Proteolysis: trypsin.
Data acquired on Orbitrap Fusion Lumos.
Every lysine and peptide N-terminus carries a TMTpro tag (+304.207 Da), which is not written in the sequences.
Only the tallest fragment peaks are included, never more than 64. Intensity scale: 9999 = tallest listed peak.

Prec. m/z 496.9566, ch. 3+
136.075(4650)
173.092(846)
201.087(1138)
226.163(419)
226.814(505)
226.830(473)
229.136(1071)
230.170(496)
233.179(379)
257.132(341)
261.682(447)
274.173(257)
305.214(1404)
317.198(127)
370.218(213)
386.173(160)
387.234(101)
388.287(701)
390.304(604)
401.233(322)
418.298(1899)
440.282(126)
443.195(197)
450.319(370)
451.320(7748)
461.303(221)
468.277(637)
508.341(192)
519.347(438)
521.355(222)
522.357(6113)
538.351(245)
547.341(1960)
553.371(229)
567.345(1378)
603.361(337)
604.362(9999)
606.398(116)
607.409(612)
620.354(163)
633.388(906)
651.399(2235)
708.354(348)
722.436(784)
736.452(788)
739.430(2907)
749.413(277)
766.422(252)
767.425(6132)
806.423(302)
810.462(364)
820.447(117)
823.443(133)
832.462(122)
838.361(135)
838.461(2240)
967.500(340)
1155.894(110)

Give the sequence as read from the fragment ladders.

The 3+ precursor at m/z 496.9566 corresponds to a neutral mass of 1487.848 Da.

y series | from C-terminus | start H2O + H+ (19.018):
y1 451.320: +432.302 = K(+304.21)
y2 522.357: +71.037 = A
y3 651.399: +129.042 = E
y4 722.436: +71.037 = A
MH+ minus the last y ion: 766.42 = a gap of unknown composition

From the N-terminus, the b series, with one proton (1.007) as its origin:
b1 418.298: +417.291 = L/I with the terminal +304.21
b2 547.341: +129.043 = E
b3 604.362: +57.021 = G
b4 767.425: +163.063 = Y
b5 838.461: +71.036 = A
b6 967.500: +129.039 = E
Taking water and the last b ion from MH+ leaves 503.34 = maybe A + K(+304.21); order not shown

LEGYAEAK, calculated mass 1487.848 Da, is the peptide that was matched. These steps cannot tell L from I.

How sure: 99%
Labelled peaks:
604.362	b3
451.320	y1
767.425	b4
522.357	y2
136.075	imm. Y
739.430	a4
838.461	b5
651.399	y3
547.341	b2
418.298	b1
305.214	whole tag
201.087	int. AE
633.388	y3-H2O
173.092	int. AE-CO
722.436	y4
390.304	a1
261.682	y2 2+
519.347	a2
226.163	y1 2+
810.462	a5
967.500	b6
749.413	b4-H2O
317.198	y3-H2O 2+
820.447	b5-H2O